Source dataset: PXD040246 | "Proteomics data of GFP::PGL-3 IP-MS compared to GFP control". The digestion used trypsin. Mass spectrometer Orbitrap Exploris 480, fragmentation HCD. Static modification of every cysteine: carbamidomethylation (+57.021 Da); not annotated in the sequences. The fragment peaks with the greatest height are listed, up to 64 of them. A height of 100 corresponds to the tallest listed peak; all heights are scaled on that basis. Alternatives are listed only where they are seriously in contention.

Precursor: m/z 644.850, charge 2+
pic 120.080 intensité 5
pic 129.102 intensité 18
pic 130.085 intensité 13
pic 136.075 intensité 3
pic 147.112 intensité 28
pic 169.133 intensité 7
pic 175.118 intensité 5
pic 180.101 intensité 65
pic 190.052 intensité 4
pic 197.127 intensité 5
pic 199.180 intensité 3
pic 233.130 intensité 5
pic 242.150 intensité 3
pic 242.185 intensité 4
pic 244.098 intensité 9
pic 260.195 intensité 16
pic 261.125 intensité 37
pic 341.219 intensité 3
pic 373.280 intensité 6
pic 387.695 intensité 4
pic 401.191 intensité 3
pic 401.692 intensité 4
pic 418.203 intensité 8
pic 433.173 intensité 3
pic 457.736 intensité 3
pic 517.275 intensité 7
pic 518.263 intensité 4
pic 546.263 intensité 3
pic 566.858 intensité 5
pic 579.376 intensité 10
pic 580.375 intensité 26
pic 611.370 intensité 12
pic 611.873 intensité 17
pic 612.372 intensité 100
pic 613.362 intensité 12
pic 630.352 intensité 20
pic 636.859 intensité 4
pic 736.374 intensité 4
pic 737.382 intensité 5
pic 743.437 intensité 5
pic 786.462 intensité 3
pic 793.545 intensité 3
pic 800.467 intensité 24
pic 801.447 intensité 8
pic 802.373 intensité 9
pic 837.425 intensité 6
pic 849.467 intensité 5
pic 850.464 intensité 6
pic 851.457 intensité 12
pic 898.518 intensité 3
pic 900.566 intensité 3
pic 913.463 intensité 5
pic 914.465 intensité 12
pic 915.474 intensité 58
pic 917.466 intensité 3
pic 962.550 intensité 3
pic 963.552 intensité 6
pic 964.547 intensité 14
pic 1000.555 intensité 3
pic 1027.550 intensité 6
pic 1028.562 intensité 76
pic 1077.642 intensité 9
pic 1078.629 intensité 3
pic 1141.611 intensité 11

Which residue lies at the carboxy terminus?
Arginine, symbol R.

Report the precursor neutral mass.
1287.685 Da, where the mass equals 2 times (m/z − 1.00728).

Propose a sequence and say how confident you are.
#1 LM[Oxidation]IDGILVNER: 99%

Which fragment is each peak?
y(9) 1028.562, y(8) 915.474, b(2) 261.125, y(7) 800.467, y(5) 630.352, y(3) 418.203, y(4) 517.275, b(2)-64 197.127, y(1) 175.118, a(2) 233.130, y(6) 743.437, a(5) 518.263, b(5) 546.263, int(M[Oxidation]IDG) 433.173

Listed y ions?
y1, y3, y4, y5, y6, y7, y8 and y9.

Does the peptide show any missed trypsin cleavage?
The peptide contains none.

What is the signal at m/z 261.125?
You are looking at b(2) at m/z 261.125, which corresponds to the first 2 residues (LM), charge 1+.